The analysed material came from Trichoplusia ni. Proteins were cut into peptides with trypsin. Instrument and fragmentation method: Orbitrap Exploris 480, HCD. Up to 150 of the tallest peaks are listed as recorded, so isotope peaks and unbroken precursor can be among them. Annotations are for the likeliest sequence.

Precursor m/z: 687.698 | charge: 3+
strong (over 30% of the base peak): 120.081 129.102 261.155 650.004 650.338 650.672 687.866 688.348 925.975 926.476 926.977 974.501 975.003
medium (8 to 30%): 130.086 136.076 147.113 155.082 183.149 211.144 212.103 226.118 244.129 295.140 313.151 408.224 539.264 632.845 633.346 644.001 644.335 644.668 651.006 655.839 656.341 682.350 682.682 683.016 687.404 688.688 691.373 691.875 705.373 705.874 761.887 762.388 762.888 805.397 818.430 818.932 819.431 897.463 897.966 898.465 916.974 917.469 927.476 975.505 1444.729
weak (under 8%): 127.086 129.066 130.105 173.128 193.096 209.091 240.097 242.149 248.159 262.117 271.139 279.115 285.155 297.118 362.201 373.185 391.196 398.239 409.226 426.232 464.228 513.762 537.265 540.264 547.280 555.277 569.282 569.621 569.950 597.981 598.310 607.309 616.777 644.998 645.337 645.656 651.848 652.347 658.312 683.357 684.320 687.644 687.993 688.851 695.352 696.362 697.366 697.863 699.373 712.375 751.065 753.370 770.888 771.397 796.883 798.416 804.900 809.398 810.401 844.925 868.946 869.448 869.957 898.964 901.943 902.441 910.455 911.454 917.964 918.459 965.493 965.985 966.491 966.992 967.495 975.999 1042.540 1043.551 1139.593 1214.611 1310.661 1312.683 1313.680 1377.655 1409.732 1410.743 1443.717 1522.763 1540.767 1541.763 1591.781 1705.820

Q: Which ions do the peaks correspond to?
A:
147.11  y1 +K
261.16  y2 +N
408.22  y3 +F
539.26  y4 +M
695.35  y6 +GV
809.40  y7 +N
632.85  y11^2
697.37  y12^2 +E
1522.76  y13 +E
761.89  y13^2
818.43  y14^2 +I
868.95  y15^2 +T
897.46  y16^2 +G
925.98  y17^2 +G
974.50  y18^2 +P
650.00  y18^3
211.14  b2 +IP
426.23  b5 +GGT
712.38  b14^2
129.10  y1-H2O
130.09  y1-NH3
244.13  y2-NH3
391.20  y3-NH3
753.37  y13-NH3^2
916.97  y17-H2O^2
917.47  y17-NH3^2
965.49  y18-H2O^2
183.15  a2
398.24  a5
127.09  int. PG-CO
155.08  int. PG
212.10  int. PGG
262.12  int. FN
271.14  int. NGV
279.12  int. MF
285.16  int. LNG
313.15  int. PGGT
373.19  int. ESR
555.28  int. PGGTIE
120.08  immonium F
130.11  y1-H2O isotope
409.23  y3 isotope
540.26  y4 isotope
633.35  y11^2 isotope
650.34  y18^3 isotope
650.67  y18^3 2nd isotope
651.01  y18^3 3rd isotope
697.86  y12^2 isotope
762.39  y13^2 isotope
762.89  y13^2 2nd isotope
810.40  y7 isotope
818.93  y14^2 isotope
819.43  y14^2 2nd isotope
869.45  y15^2 isotope
869.96  y15^2 2nd isotope
897.97  y16^2 isotope
898.47  y16^2 2nd isotope
898.96  y16^2 3rd isotope
917.96  y17-NH3^2 isotope
918.46  y17-NH3^2 2nd isotope
926.48  y17^2 isotope
926.98  y17^2 2nd isotope
927.48  y17^2 3rd isotope
975.00  y18^2 isotope
975.51  y18^2 2nd isotope
976.00  y18^2 3rd isotope

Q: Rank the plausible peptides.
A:
- IPGGTIEESRVLNGVMFNK, probability 0.99